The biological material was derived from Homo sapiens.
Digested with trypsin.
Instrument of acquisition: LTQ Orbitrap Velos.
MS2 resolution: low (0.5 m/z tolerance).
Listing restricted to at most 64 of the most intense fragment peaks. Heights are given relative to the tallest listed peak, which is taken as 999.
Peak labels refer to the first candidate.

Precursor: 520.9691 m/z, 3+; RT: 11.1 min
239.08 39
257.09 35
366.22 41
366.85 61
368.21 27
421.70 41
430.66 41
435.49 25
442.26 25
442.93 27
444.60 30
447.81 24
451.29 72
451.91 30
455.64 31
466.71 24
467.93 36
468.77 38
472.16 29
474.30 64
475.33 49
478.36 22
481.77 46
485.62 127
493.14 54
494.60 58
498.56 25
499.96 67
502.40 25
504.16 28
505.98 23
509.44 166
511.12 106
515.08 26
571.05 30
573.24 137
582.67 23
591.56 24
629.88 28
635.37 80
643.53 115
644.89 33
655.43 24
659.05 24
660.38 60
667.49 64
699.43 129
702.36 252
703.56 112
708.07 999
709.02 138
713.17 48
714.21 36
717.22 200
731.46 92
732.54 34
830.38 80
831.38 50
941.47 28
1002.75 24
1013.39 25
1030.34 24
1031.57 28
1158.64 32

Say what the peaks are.
- y5, 660.38
- y6 +A, 731.46
- y6^2+, 366.22
- y11^2+, 667.49
- b4, 474.30
- b5 +V, 573.24
- b6 +E, 702.36
- b8^2+ +KA, 451.29
- b10 +EQ, 1158.64
- b12^2+ +QK, 708.07
- b6 M+1, 703.56
- y6 M+1, 732.54

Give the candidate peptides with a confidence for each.
1. ARFVVEKAEQQKK | confident

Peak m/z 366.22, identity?
The peak at m/z 366.22 is the ion y6^2+, which here means the last 6 residues (AEQQKK), charge 2+.

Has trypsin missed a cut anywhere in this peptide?
3 missed: after R2, K7 and K12.